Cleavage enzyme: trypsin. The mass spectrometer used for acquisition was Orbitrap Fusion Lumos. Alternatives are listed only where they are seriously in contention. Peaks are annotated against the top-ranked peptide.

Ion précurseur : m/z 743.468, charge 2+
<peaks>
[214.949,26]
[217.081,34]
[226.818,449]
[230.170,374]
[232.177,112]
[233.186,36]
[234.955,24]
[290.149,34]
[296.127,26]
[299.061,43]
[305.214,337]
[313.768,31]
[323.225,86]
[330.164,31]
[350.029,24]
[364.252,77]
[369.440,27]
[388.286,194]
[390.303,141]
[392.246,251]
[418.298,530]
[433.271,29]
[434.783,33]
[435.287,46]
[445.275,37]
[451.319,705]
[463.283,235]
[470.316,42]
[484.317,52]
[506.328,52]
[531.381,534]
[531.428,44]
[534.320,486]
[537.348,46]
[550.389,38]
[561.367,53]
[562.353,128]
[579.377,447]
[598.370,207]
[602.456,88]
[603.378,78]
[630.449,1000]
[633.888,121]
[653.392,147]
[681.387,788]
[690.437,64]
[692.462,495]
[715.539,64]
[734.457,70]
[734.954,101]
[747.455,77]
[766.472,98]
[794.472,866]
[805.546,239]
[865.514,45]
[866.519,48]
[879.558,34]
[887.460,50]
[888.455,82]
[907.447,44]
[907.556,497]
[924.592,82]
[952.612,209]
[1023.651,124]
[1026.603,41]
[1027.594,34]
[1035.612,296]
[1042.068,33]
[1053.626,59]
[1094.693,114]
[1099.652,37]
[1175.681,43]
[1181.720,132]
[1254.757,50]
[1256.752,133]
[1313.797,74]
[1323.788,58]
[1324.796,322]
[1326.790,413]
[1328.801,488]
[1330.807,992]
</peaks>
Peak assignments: 451.32: y1, 579.38: y2, 692.46: y3, 805.55: y4, 952.61: y5, 1023.65: y6, 1094.69: y7, 392.25: b1, 463.28: b2, 534.32: b3, 681.39: b4, 794.47: b5, 907.56: b6, 1035.61: b7, 561.37: y2-H2O, 562.35: y2-NH3, 445.28: b2-H2O, 364.25: a1, 435.29: a2, 506.33: a3, 653.39: a4, 766.47: a5, 879.56: a6, 734.46: parent-H2O(2+), 734.95: parent-NH3(2+), 290.15: internal-AAF, 305.21: intact tag
Putative peptide: [TMTpro]-SAAFLLQK[TMTpro]
P(correct): 0.99
Molecular formula: C57[13C]14H118N12[15N]4O17
Monoisotopic mass: 1484.9212 Da
Share of listed intensity explained: 47%
Bonds covered: 7 of 7
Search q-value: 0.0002
Observed mass: 1484.921 Da
Residues whose order the peaks leave open: none